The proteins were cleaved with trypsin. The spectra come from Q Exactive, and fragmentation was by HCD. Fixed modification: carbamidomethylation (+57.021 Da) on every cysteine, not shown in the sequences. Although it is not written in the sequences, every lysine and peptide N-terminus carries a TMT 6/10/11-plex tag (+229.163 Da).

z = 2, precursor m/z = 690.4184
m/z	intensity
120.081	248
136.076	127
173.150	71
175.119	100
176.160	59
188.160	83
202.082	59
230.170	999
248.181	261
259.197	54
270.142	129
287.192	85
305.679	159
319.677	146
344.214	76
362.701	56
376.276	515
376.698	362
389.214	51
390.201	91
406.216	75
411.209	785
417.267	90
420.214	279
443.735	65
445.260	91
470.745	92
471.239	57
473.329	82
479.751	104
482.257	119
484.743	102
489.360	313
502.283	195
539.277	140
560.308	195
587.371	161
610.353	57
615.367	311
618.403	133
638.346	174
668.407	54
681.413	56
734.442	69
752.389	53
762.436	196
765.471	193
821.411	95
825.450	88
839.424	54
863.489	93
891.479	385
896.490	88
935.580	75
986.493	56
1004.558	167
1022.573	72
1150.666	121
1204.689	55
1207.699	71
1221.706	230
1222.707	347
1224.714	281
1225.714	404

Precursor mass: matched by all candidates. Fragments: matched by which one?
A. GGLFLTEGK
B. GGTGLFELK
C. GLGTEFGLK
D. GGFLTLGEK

Pick B, GGTGLFELK.

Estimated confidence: confident, 99%
Peak labels: 120.081 (Imm-F); 230.170 (intact tag); 259.197 (a1); 287.192 (b1); 344.214 (b2); 376.276 (y1); 390.201 (int LFE); 417.267 (a3); 445.260 (b3); 489.360 (y2); 502.283 (b4); 587.371 (a5); 615.367 (b5); 618.403 (y3); 681.413 (precursor-H2O^2+); 734.442 (a6); 762.436 (b6); 765.471 (y4); 863.489 (a7); 891.479 (b7); 935.580 (y6); 1004.558 (b8)